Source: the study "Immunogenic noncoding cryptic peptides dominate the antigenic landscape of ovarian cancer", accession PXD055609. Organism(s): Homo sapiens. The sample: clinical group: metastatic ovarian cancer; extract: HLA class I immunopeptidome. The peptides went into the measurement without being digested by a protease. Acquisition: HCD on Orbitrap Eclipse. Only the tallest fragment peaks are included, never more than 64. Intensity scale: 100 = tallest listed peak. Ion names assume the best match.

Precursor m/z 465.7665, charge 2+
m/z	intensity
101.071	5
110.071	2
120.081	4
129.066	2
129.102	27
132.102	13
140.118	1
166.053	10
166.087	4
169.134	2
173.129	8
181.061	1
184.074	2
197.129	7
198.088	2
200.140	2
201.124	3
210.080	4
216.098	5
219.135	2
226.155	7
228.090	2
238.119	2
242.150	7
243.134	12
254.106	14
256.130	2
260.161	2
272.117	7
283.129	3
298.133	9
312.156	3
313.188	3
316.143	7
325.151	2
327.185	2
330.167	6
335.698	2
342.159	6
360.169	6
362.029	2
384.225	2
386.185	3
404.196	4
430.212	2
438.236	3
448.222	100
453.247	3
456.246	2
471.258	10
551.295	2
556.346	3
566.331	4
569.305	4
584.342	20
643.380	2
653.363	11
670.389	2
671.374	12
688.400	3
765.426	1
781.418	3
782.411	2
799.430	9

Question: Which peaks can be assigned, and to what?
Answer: 132.102 y1, 260.161 y2, 226.155 b2, 313.188 b3, 384.225 b4, 471.258 b5, 584.342 b6, 671.374 b7, 799.430 b8, 242.150 y2-H2O, 243.134 y2-NH3, 330.167 y3-NH3, 453.247 b5-H2O, 566.331 b6-H2O, 653.363 b7-H2O, 327.185 b7-H2O++, 781.418 b8-H2O, 782.411 b8-NH3, 556.346 a6, 643.380 a7, 238.119 int(PSA-H2O), 256.130 int(PSA), 456.246 int(PSASL), 101.071 imm Q

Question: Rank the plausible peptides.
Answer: KPSASLSQL, firm, 99%

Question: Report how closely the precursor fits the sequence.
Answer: Error +0.3 ppm vs. calculated m/z 465.7664.